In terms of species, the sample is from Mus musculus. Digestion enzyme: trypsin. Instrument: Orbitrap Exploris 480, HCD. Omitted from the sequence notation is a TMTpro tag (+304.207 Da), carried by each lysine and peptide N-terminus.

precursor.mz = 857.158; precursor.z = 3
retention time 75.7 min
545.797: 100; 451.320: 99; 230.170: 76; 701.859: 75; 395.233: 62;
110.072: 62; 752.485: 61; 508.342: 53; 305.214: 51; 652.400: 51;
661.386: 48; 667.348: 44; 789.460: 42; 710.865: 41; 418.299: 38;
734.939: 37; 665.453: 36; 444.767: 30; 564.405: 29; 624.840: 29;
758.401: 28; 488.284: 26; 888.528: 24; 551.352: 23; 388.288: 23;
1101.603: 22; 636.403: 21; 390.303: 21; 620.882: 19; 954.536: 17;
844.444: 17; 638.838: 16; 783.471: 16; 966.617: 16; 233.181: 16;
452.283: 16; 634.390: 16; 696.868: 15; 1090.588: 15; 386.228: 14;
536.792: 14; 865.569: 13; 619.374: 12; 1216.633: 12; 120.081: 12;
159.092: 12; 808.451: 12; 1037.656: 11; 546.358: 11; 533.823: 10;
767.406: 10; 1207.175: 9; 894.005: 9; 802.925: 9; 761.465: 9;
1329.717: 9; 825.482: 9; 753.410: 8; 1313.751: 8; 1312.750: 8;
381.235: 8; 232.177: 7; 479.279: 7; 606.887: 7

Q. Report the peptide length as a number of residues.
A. It has 14 residues.

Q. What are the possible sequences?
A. LQDFKLDFGNFQGK
Confidence: 99%

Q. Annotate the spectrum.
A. 451.320 = y1+, 508.342 = y2+, 636.403 = y3+, 783.471 = y4+, 954.536 = y6+, 1101.603 = y7+, 1216.633 = y8+, 1329.717 = y9+, 418.299 = b1+, 546.358 = b2+, 661.386 = b3+, 808.451 = b4+, 620.882 = b5++, 734.939 = b7++, 894.005 = b10++, 619.374 = y3-NH3+, 390.303 = a1+, 120.081 = imm F, 305.214 = cleaved tag

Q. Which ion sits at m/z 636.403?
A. At m/z 636.403 the ion is y3+, which denotes the last 3 residues (QGK), charge 1+.

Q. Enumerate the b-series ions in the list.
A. b1, b2, b3, b4, b5, b7 and b10.